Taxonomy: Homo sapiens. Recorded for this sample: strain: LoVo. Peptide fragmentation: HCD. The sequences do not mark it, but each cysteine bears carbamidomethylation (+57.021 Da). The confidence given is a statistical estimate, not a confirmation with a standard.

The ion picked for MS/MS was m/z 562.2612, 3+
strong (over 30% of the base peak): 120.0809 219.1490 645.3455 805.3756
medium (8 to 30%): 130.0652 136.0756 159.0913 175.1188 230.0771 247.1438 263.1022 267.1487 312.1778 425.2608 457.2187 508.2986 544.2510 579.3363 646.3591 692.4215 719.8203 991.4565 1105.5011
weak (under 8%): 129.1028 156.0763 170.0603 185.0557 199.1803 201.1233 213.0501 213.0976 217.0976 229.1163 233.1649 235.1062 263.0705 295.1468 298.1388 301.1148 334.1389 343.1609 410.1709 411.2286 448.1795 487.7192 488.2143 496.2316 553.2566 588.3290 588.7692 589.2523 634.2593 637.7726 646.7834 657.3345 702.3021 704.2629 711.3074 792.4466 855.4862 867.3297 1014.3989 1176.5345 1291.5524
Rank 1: VFFDANWCGYLHR
ID confidence: almost certain
Modified residues: only the fixed ones
Chemical formula: C79H105N21O19S
Matched intensity: 65%
Neutral mass: 1683.762 Da
Order taken from the database: V1-F2
Fragment assignments: 120.0809 is imm(F), 136.0756 is imm(Y), 159.0913 is imm(W), 175.1188 is y1, 219.1490 is a2, 235.1062 is internal FD-CO, 247.1438 is b2, 263.1022 is internal FD, 301.1148 is internal DAN, 312.1778 is y2, 334.1389 is internal FDA, 410.1709 is internal FFD, 425.2608 is y3, 448.1795 is internal FDAN, 487.7192 is y7-NH3^2, 496.2316 is y7^2, 553.2566 is y8^2, 588.3290 is y4, 588.7692 is y9^2, 637.7726 is y10-NH3^2, 645.3455 is y5, 711.3074 is y11-NH3^2, 719.8203 is y11^2, 805.3756 is y6, 991.4565 is y7, 1105.5011 is y8, 1176.5345 is y9, 1291.5524 is y10